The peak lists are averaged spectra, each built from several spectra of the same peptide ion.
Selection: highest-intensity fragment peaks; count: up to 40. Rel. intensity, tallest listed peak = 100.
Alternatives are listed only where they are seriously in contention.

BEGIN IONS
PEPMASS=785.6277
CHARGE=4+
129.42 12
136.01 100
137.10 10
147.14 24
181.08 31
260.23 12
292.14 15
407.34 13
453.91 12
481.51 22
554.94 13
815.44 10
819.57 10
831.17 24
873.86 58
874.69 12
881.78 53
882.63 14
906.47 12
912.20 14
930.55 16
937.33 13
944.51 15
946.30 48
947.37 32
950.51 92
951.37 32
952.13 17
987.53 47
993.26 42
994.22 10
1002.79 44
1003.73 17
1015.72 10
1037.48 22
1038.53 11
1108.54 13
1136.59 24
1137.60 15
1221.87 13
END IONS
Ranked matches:
#1 YQDDLRDMVLETAERLEDQGPEEFLK (confidence 99%)
Calculated mass: 3138.4816 Da; Explained intensity: 67%; Backbone bonds with an ion: 13 of 25; Residues whose order the peaks leave open: L5-D7, A13-Q19, G20-E23
Peak identities: y1+ (147.14) | y2+ (260.23) | y3+ (407.34) | y7+ (819.57) | y14++ (831.17) | y15++ (881.78) | y16++ (946.30) | y17++ (1002.79) | y22+++ (873.86) | y24+++ (950.51) | y25+++ (993.26) | b2+ (292.14) | b7+ (906.47) | b7++ (453.91) | b8+ (1037.48) | b9+ (1136.59) | y8-NH3+ (930.55) | y23+++ or b23+++ (912.20) | a9+ or y19-H2O++ (1108.54) | imm. Y (136.01) | b8+ iso1 (1038.53) | b9+ iso1 (1137.60)

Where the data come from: Species of origin: Zea mays. Fragmentation mode: HCD. The fragment scans are low resolution (about ±0.5 m/z).